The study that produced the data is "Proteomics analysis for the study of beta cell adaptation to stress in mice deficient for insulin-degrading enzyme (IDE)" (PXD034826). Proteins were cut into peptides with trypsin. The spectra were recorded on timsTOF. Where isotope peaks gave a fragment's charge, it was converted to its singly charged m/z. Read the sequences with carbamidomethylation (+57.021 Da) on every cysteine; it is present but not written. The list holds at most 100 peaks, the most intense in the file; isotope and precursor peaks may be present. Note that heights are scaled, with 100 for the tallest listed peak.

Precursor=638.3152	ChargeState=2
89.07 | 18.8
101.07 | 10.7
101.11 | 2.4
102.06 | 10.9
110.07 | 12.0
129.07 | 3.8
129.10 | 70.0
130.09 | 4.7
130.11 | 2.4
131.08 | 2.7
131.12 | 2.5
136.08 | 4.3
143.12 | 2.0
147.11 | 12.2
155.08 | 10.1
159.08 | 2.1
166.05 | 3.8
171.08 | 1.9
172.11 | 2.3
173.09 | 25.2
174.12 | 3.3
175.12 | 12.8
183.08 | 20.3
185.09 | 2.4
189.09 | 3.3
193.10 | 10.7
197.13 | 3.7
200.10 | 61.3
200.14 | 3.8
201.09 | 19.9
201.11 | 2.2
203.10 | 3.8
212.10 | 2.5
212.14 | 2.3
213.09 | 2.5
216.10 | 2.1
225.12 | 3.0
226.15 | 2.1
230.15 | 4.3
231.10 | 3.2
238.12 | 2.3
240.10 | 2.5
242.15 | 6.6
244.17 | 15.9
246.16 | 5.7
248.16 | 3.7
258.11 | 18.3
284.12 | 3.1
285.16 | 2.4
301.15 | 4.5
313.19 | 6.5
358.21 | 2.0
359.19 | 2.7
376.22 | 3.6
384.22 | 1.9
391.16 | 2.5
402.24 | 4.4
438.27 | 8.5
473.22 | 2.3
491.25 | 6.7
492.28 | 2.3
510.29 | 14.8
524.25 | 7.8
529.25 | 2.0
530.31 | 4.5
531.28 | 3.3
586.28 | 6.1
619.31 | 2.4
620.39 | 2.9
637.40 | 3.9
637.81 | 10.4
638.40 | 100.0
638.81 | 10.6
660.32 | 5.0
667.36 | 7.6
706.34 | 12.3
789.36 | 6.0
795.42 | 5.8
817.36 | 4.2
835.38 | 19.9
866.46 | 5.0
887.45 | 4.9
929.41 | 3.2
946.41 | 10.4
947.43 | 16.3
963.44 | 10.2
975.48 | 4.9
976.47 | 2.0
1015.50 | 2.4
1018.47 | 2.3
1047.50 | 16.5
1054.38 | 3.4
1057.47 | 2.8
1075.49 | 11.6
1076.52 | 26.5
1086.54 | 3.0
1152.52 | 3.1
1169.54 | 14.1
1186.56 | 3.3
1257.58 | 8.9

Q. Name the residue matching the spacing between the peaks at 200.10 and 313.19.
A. With a residue mass of 113.08, leucine or isoleucine (L/I) matches the gap of 113.09.

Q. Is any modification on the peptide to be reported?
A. Negative.

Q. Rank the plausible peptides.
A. AQLQESQDQTK (prob. 99%)

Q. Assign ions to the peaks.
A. y1 (147.11), y2 (248.16), y3 (376.22), y4 (491.25), y5 (619.31), y6 (706.34), y7 (835.38), y8 (963.44), y9 (1076.52), b2 (200.10), b3 (313.19), y1-H2O (129.10), y1-NH3 (130.09), y2-H2O (230.15), y3-H2O (358.21), y3-NH3 (359.19), y5-H2O^2 (301.15), y7-H2O (817.36), y8-NH3 (946.41), y8-H2O^2 (473.22), y10-H2O (1186.56), b2-NH3 (183.08), a2 (172.11), Q immonium (101.07), K immonium (101.11), E immonium (102.06), y1-H2O+i (130.11), b2+i (201.11)

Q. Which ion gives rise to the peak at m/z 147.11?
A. You are looking at y1 at m/z 147.11, which corresponds to the last residue (K), charge 1+.

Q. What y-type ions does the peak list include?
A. y1, y2, y3, y4, y5, y6, y7, y8 and y9.